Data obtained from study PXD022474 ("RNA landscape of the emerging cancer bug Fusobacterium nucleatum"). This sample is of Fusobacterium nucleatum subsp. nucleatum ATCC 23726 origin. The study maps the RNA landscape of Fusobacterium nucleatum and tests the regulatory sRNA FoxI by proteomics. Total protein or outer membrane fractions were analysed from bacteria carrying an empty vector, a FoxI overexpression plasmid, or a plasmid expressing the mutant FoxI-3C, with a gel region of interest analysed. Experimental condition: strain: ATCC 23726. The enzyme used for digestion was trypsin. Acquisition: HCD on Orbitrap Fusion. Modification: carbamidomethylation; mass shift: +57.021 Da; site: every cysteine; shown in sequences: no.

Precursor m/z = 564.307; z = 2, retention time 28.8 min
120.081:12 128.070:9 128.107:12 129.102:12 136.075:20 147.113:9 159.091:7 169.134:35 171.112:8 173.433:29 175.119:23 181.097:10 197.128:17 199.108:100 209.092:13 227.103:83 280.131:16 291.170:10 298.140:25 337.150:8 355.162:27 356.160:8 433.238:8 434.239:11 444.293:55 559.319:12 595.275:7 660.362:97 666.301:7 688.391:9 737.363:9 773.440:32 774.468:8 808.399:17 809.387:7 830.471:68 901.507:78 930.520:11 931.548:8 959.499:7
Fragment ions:
- a_1, 128.07
- internal GI, 171.11
- y_1, 175.12
- a_2, 199.11
- b_2-H2O, 209.09
- b_2, 227.10
- b_3-H2O, 280.13
- b_3, 298.14
- b_4-H2O, 337.15
- b_4, 355.16
- y_4, 444.29
- y_5, 559.32
- y_6, 660.36
- b_7-H2O, 666.30
- y_7, 773.44
- y_8, 830.47
- y_9, 901.51
Candidate sequences:
1) [Delta:H(2)C(2)]-EAAGITDGLVR (tentative, 60%)
2) anything else (tentative, 40%)